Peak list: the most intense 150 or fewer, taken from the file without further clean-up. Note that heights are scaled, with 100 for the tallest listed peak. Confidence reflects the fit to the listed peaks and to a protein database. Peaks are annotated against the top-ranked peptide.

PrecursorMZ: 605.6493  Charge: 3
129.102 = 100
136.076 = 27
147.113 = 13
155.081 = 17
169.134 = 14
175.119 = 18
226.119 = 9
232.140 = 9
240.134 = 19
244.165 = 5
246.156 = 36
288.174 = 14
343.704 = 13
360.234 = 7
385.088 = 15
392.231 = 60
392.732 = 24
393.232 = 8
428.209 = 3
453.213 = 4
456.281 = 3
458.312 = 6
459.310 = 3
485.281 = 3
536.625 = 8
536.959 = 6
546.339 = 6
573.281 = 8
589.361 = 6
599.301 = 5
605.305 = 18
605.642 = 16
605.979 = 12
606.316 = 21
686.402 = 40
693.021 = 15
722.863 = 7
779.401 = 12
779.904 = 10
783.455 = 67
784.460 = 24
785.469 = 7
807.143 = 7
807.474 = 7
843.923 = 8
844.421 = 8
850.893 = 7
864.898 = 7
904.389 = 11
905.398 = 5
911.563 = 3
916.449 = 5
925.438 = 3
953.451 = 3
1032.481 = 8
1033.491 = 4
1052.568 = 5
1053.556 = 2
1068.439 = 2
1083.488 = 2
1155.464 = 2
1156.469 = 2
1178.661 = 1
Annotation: 175.119 [y1]; 232.140 [y2]; 458.312 [y4]; 686.402 [y6]; 343.704 [y6^2+]; 783.455 [y7]; 392.231 [y7^2+]; 456.281 [y8^2+]; 722.863 [y13^2+]; 779.401 [y14^2+]; 843.923 [y15^2+]; 904.389 [b8]; 1032.481 [b9]; 240.134 [b2-H2O]; 392.732 [y7^2+ iso1]; 393.232 [y7^2+ iso2]; 779.904 [y14^2+ iso1]; 784.460 [y7 iso1]; 785.469 [y7 iso2]; 844.421 [y15^2+ iso1]; 905.398 [b8 iso1]; 1033.491 [b9 iso1]
What it could be: {"KEISDDSEKPPMILGR": 0.99}
PTMs: none; Cleavages seen: 9 of 15; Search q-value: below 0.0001; Protein's organism: Mus musculus; Precursor neutral mass: 1813.926 Da

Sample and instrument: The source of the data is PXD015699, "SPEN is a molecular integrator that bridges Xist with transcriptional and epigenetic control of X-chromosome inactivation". The biological material was derived from Mus musculus. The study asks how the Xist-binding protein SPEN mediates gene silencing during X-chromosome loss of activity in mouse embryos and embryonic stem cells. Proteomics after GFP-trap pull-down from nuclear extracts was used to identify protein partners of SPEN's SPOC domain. Sample details: material: nuclear extract; extract: GFP-trap immunoprecipitate. Digestion of the proteins employed trypsin. Instrument: Q Exactive HF-X; fragmentation: HCD.